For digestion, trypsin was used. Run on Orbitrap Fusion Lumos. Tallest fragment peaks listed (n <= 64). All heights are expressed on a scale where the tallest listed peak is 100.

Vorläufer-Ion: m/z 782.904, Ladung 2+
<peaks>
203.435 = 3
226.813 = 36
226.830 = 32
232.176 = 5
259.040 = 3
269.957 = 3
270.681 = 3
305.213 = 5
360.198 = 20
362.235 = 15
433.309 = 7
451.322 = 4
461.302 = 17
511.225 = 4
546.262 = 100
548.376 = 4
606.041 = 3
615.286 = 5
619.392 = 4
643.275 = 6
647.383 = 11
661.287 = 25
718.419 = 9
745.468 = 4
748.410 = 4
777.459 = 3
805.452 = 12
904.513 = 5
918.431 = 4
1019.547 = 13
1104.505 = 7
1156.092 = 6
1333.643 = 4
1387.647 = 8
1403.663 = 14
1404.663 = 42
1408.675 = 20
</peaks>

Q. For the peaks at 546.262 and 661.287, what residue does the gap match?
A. Gap: 115.025 | Match: asparagine (N) with deamidation | Residue mass: 115.027

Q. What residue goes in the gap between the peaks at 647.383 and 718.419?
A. The residue mass of alanine (A) is 71.037, which matches the gap of 71.036.

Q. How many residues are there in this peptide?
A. 12 residues long.

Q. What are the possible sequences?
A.
* [TMTpro]-GVWASVN[Deamidated]GEGQR, 99%

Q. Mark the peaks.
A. 305.213 -> cleaved tag | 360.198 -> y3 | 362.235 -> b1 | 433.309 -> a2 | 461.302 -> b2 | 546.262 -> y5 | 619.392 -> a3 | 643.275 -> y6-H2O | 647.383 -> b3 | 661.287 -> y6 | 718.419 -> b4 | 777.459 -> a5 | 805.452 -> b5 | 904.513 -> b6 | 918.431 -> y9 | 1019.547 -> b7 | 1104.505 -> y10